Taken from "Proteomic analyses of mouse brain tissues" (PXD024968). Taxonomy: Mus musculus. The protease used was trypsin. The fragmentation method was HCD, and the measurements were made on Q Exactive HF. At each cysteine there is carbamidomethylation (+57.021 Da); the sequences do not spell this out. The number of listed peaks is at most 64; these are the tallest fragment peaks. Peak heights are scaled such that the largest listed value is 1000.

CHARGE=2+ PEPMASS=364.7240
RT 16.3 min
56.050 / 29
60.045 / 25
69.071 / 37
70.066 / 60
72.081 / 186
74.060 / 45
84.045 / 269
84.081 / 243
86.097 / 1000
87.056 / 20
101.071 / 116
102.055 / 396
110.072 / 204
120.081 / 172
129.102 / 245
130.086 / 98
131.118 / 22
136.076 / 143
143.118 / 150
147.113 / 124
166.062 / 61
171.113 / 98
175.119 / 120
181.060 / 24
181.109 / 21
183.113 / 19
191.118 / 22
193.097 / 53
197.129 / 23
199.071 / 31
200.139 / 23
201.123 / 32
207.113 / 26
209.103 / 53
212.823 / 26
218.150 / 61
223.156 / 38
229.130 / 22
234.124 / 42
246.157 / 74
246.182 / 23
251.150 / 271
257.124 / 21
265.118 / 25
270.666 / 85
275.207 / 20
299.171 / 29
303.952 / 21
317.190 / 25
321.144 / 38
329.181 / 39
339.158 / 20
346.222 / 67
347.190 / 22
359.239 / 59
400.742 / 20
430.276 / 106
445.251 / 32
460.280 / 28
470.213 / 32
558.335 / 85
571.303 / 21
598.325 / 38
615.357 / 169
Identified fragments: 84.045 -> immonium Q-NH3; 86.097 -> immonium L/I; 101.071 -> immonium Q; 143.118 -> a2; 171.113 -> b2; 175.119 -> y1; 229.130 -> y2-NH3; 246.157 -> y2; 257.124 -> int. GQA; 299.171 -> b3; 359.239 -> y3; 430.276 -> y4; 558.335 -> y5; 598.325 -> y6-NH3; 615.357 -> y6
Sequence: IGQAIAR (confidence 99%)
Modified residues: none
Elemental formula: C31H57N11O9
Calculated monoisotopic mass: 727.4341 Da
Cleavages seen: 6 of 6
Species: Mus musculus
Precursor neutral mass: 727.433 Da
Residues whose order the peaks leave open: none